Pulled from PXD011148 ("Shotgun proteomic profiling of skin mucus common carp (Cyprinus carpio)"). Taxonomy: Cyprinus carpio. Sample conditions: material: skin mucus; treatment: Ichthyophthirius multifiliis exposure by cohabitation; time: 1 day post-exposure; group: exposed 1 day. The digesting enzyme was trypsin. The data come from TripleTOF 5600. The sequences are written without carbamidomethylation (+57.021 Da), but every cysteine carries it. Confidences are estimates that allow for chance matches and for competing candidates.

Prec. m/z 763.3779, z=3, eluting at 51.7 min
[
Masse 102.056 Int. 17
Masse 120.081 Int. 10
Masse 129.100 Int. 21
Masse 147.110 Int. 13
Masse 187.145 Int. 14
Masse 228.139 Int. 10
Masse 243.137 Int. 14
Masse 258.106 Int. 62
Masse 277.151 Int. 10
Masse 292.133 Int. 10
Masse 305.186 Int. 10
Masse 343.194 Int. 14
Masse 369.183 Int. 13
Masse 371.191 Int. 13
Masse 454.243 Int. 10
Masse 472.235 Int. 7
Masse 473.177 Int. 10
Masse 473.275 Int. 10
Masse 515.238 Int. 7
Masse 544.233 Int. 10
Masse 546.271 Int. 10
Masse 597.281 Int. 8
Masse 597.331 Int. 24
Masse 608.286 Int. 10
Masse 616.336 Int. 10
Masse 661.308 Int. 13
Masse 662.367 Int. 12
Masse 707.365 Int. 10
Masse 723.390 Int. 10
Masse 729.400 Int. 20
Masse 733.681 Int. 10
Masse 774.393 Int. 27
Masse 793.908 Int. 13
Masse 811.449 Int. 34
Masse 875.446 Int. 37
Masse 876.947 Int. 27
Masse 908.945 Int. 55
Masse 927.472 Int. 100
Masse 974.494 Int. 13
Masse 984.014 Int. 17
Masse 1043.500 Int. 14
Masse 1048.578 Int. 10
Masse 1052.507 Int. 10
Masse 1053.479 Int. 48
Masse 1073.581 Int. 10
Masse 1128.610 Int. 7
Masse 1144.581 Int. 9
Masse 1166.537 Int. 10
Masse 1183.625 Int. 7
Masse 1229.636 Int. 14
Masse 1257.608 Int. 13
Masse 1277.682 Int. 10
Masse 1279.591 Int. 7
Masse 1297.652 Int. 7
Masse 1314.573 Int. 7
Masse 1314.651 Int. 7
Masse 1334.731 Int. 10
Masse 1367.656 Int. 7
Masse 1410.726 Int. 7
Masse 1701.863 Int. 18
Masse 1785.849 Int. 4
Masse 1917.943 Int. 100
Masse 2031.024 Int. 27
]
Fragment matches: y16 (1917.943), b3 (258.106), y15²⁺ (908.945), y7 (875.446), y17 (2031.024), y6 (774.393), y15-CH4SO²⁺ (876.947), y12²⁺ (729.400), y14 (1701.863), immonium E (102.056), y3-NH3 (369.183), b4 (371.191), y5 (661.308), y13²⁺ (793.908), y8 (974.494), b11²⁺ (608.286), y9 (1073.581), b5 (472.235)
Proposed peptides: {"AGELTDDEVERVVTIM(+15.99)QNPR": 0.99}
PTMs: oxidation on M16; Theoretical neutral mass: 2287.1114 Da; Precursor error: +0.2 ppm; Cleavages seen: 11 of 19; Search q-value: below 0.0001; Measured neutral mass: 2287.112 Da